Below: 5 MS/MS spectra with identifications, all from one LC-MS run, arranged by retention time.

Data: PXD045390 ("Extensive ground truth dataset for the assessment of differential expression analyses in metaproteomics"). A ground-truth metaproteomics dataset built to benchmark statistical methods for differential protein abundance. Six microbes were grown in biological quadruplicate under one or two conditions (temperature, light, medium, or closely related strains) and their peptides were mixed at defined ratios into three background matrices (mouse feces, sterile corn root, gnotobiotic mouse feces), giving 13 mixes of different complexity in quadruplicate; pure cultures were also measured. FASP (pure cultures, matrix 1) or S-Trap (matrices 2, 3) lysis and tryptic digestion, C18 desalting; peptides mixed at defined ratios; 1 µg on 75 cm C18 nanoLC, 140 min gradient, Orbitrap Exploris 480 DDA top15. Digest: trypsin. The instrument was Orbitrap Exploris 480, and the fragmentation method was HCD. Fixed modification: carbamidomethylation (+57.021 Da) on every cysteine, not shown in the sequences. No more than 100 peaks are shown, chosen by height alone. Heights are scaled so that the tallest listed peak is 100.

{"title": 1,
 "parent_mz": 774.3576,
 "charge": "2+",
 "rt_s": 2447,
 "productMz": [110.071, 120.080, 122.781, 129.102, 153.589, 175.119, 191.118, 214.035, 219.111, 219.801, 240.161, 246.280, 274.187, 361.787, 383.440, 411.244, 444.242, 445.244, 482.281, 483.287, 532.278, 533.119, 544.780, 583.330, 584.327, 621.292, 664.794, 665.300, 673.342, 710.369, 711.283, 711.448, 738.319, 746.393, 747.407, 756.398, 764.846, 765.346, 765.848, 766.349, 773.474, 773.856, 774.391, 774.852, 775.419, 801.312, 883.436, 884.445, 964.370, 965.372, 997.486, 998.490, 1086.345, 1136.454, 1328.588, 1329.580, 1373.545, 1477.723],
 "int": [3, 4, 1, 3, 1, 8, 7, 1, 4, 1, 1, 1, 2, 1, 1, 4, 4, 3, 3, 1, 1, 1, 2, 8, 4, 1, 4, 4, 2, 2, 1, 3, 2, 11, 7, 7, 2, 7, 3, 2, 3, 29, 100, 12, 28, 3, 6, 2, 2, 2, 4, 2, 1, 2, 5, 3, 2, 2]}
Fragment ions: Imm-H (110.071), Imm-F (120.080), y1+ (175.119), a2+ (191.118), b2+ (219.111), y2+ (274.187), y3+ (411.244), y4+ (482.281), y4+ isotope (483.287), y5+ (583.330), y10++ (621.292), y11++ (664.794), y11++ isotope (665.300), y12++ (738.319), y6+ (746.393), parent-H2O++ (764.846), parent-NH3++ (765.346), parent-NH3++ isotope (765.848), parent-NH3++ 2nd isotope (766.349), b7+ (801.312), y7+ (883.436), y7+ isotope (884.445), b8+ (964.370), b8+ isotope (965.372), y8+ (997.486), y8+ isotope (998.490), b10+ (1136.454), y11+ (1328.588)
Top hit: AFSDENHYTAHVR selected as M+1
How sure: 0.99
Calculated monoisotopic mass: 1545.6961 Da; Bond coverage: 11 of 12; Precursor neutral mass: 1546.701 Da (M+1 peak)

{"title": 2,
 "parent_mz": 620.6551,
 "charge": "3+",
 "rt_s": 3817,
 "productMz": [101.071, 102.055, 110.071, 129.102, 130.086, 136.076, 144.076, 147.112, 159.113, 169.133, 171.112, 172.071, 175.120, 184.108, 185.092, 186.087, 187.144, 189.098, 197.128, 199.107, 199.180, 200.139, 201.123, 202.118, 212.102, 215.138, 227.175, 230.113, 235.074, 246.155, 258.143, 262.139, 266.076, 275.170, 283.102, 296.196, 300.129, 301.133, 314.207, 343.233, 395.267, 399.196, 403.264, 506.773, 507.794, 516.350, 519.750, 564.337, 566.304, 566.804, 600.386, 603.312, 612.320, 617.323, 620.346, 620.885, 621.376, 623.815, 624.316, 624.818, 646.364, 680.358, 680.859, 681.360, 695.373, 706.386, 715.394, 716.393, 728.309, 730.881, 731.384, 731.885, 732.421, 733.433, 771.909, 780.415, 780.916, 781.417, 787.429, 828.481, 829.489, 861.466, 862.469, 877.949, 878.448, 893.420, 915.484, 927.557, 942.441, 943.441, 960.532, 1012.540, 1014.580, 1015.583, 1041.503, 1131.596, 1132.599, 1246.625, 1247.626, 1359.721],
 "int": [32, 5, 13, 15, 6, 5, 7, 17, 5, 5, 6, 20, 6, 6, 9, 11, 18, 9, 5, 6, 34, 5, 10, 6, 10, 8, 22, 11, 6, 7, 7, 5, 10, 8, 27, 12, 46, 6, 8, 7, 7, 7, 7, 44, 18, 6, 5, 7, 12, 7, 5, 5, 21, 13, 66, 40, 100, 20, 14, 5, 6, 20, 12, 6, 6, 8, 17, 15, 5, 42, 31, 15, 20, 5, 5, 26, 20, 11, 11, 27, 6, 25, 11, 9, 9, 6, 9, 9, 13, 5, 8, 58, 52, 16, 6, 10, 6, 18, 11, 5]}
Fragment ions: Imm-Q (101.071), Imm-E (102.055), y1-H2O+ (129.102), y1-NH3+ (130.086), a2+ (144.076), y1+ (147.112), b2+ (172.071), y2-NH3+ (258.143), y2+ (275.170), b3-NH3+ (283.102), int. VTL-H2O (296.196), b3+ (300.129), b3+ isotope (301.133), int. VTL (314.207), b4+ (399.196), y3+ (403.264), y4+ (516.350), y10++ (566.304), y10++ isotope (566.804), y11++ (623.815), y11++ isotope (624.316), y11++ 2nd isotope (624.818), y12++ (680.358), y12++ isotope (680.859), y12++ 2nd isotope (681.360), y6-NH3+ (715.394), y6-NH3+ isotope (716.393), y13++ (730.881), y13++ isotope (731.384), y13++ 2nd isotope (731.885), y6+ (732.421), y14-NH3++ (771.909), y14++ (780.415), y14++ isotope (780.916), y14++ 2nd isotope (781.417), y7+ (861.466), y7+ isotope (862.469), y8+ (960.532), y10+ (1131.596), y10+ isotope (1132.599), y11+ (1246.625), y11+ isotope (1247.626)
Top hit: NGQVTLDGNVESELKQK selected as M+1
How sure: 0.99
Calculated monoisotopic mass: 1857.9432 Da; Bond coverage: 13 of 16; Precursor neutral mass: 1858.943 Da (M+1 peak)

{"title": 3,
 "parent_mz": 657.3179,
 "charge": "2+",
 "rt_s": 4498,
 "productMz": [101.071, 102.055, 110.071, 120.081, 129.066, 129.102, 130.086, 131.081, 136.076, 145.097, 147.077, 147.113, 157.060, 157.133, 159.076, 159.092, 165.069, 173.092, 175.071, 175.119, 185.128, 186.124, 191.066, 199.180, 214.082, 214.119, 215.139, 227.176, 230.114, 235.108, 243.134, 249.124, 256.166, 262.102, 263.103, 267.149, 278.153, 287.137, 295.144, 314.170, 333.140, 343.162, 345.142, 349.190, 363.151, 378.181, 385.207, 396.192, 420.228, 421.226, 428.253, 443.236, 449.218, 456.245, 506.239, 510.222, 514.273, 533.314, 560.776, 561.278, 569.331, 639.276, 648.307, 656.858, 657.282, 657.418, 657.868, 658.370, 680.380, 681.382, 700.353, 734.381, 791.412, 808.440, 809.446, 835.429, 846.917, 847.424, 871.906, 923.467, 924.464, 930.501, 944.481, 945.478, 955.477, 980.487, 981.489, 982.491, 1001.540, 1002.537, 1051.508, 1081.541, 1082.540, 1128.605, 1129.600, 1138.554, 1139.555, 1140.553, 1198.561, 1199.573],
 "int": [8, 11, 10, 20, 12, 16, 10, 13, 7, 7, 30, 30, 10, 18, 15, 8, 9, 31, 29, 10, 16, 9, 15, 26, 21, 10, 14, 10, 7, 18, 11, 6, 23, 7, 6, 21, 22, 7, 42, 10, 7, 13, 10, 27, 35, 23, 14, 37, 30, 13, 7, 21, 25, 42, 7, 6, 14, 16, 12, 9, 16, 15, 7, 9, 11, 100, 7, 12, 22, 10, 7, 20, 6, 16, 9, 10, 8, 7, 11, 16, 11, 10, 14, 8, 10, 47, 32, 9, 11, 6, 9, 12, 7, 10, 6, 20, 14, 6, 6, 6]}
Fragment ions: Imm-Q (101.071), Imm-F (120.081), y1-H2O+ (129.102), y1-NH3+ (130.086), a2+ (147.077), y1+ (147.113), b2-H2O+ (157.060), b2+ (175.071), b3-H2O+ (214.082), int. LAA (256.166), y2+ (278.153), b4+ (333.140), y3+ (349.190), y4+ (420.228), y5+ (533.314), y11-H2O++ (560.776), y11-H2O++ isotope (561.278), parent-NH3++ (648.307), y6+ (680.380), y6+ isotope (681.382), y7-NH3+ (791.412), y7+ (808.440), y7+ isotope (809.446), y8+ (923.467), y8+ isotope (924.464), y9+ (980.487), y9+ isotope (981.489), y9+ 2nd isotope (982.491), y10+ (1081.541), y10+ isotope (1082.540), y11+ (1138.554), y11+ isotope (1139.555), y11+ 2nd isotope (1140.553)
Top hit: SSGTGDQFLAAMK selected as M+1
How sure: 0.99
Calculated monoisotopic mass: 1311.6129 Da; Bond coverage: 11 of 12; Precursor neutral mass: 1312.621 Da (M+1 peak)

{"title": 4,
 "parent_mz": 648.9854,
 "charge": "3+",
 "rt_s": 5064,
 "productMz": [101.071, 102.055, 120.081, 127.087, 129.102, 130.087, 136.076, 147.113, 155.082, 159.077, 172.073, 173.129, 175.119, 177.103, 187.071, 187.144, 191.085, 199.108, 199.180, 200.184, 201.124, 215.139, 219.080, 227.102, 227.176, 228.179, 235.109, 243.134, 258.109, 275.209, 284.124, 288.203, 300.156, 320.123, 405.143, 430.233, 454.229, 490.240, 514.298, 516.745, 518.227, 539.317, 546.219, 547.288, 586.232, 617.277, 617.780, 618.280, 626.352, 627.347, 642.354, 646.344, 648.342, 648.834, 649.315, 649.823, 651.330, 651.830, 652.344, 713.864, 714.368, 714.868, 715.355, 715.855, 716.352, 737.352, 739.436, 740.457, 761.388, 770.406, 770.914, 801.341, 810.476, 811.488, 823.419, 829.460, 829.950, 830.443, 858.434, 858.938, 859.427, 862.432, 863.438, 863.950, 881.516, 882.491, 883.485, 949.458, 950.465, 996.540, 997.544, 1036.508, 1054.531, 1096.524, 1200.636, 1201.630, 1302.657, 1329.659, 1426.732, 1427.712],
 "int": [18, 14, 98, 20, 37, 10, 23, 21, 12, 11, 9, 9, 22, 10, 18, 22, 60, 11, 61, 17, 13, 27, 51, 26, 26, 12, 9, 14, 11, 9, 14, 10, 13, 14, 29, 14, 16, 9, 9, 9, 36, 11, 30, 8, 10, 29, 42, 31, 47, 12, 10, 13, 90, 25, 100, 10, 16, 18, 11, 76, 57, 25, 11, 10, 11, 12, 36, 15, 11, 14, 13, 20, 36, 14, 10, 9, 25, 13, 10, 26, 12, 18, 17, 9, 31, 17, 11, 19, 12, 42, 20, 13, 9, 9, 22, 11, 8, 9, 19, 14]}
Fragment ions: Imm-E (102.055), Imm-F (120.081), y1-H2O+ (129.102), y1-NH3+ (130.087), Imm-Y (136.076), y1+ (147.113), b2-CH4SO+ (155.082), int. GE-CO (159.077), int. IS-CO (173.129), int. GE (187.071), a2+ (191.085), int. PE-CO (199.108), int. IS (201.124), int. EL-CO (215.139), b2+ (219.080), int. PE (227.102), int. EL (243.134), int. AGE (258.109), y2+ (275.209), int. PEG (284.124), int. GEL (300.156), int. GFD (320.123), b4+ (405.143), b5-CH4SO+ (454.229), b5+ (518.227), y4+ (539.317), int. PEGFD (546.219), y5+ (626.352), y13++ (713.864), y13++ isotope (714.368), y13++ 2nd isotope (714.868), b8-CH4SO+ (737.352), y6+ (739.436), y14++ (770.406), y14++ isotope (770.914), b8+ (801.341), y7+ (810.476), y8+ (881.516), y9+ (996.540), y9+ isotope (997.544), y11+ (1200.636), y11+ isotope (1201.630), y12+ (1329.659), y13+ (1426.732)
Top hit: M[+15.9949]AGELPEGFDAAISTYKK selected as M+1
How sure: 0.99
Calculated monoisotopic mass: 1942.9346 Da; Bond coverage: 14 of 17; Precursor neutral mass: 1943.934 Da (M+1 peak)

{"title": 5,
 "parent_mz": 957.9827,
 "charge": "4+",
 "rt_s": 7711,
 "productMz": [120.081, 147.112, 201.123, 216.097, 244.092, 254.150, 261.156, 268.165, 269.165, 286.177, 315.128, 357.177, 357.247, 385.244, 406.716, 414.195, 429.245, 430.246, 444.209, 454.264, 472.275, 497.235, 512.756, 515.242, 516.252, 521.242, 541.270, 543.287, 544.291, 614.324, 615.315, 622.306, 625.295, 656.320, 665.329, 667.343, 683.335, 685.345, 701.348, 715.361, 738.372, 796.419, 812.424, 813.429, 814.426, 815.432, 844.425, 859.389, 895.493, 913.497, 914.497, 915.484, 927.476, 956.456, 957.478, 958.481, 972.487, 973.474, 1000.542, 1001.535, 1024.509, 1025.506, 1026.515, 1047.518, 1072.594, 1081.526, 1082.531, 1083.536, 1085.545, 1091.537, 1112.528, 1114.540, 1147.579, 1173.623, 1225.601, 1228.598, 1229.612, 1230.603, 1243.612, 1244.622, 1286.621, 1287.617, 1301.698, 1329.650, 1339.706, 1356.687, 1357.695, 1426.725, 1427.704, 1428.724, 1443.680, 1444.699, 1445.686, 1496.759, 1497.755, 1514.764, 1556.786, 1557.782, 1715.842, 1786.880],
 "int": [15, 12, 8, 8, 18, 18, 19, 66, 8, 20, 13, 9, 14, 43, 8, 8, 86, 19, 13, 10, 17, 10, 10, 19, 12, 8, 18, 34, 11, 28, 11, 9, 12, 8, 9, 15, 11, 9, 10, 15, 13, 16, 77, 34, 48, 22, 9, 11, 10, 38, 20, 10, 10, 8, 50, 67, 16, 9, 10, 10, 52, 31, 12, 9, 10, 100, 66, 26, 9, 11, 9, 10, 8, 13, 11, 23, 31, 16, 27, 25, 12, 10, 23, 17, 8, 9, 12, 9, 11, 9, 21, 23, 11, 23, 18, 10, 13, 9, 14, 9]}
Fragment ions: Imm-F (120.081), y1+ (147.112), int. SI (201.123), int. NT (216.097), int. NE (244.092), y2+ (261.156), b3-H2O+ (268.165), b3+ (286.177), int. AGDA (315.128), int. NEL (357.177), a4+ (357.247), b4+ (385.244), y8++ (406.716), y4+ (429.245), y4+ isotope (430.246), int. SNEL (444.209), b5-H2O+ (454.264), b5+ (472.275), y10++ (512.756), y11++ (541.270), y5+ (543.287), y5+ isotope (544.291), y6+ (614.324), y13-H2O++ (656.320), y13++ (665.329), b8-H2O+ (683.335), b8+ (701.348), y7+ (715.361), b9-H2O+ (796.419), y8+ (812.424), y8+ isotope (813.429), b9+ (814.426), b9+ isotope (815.432), b10-H2O+ (895.493), b10+ (913.497), b10+ isotope (914.497), b11+ (1000.542), y10+ (1024.509), y10+ isotope (1025.506), y10+ 2nd isotope (1026.515), y11+ (1081.526), y11+ isotope (1082.531), y11+ 2nd isotope (1083.536), y23-NH3++ (1091.537), y24-H2O++ (1147.579), b13-H2O+ (1225.601), y12+ (1228.598), y12+ isotope (1229.612), b13+ (1243.612), b13+ isotope (1244.622), y13+ (1329.650), b14+ (1356.687), b14+ isotope (1357.695), y14+ (1443.680), b16-H2O+ (1496.759), b16-H2O+ isotope (1497.755), b16+ (1514.764), y15+ (1556.786), y15+ isotope (1557.782)
Top hit: ATLVSGDGIVSNELASIAGDAVAGTLNTFGPDPTANPANK selected as M+3
How sure: 0.98
Calculated monoisotopic mass: 3824.9068 Da; Bond coverage: 23 of 39; Precursor neutral mass: 3827.902 Da (M+3 peak)